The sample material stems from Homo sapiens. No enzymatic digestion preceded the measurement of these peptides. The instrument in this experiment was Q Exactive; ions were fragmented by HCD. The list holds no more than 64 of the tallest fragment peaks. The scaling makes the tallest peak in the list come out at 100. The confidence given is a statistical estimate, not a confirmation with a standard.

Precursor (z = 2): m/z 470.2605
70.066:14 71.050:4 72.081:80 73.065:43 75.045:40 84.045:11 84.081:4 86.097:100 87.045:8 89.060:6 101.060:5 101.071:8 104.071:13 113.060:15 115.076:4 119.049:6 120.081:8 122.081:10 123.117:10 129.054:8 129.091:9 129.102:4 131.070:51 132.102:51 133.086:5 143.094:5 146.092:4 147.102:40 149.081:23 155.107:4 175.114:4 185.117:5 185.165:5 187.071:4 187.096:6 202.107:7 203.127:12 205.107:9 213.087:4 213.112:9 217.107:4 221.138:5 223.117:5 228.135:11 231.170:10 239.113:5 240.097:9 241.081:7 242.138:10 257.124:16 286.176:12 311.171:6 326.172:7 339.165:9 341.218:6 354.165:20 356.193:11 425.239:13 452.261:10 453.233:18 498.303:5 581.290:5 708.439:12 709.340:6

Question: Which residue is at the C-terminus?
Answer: L/I (leucine or isoleucine).

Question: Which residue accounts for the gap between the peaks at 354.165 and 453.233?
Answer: The two peaks differ by 99.068; this matches valine (V), residue mass 99.068.

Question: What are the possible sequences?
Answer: [Gln->pyro-Glu]-QELVQQVL [99%]

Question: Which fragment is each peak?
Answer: 132.102 = y1+; 231.170 = y2+; 241.081 = b2+; 354.165 = b3+; 453.233 = b4+; 581.290 = b5+; 341.218 = y3-H2O+; 84.045 = a1+; 213.087 = a2+; 326.172 = a3+; 425.239 = a4+; 356.193 = internal-VQQ; 72.081 = immonium V; 86.097 = immonium L/I; 101.071 = immonium Q

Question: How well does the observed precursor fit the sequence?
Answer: We calculate m/z 470.2609, so the error is -0.9 ppm.

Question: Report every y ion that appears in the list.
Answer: y1 and y2.

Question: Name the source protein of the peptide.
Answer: AP-1 complex subunit beta-1 (AP1B1, Q10567), residues 500 to 507; number of other genes with the same peptide: 1.

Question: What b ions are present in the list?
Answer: b2, b3, b4 and b5.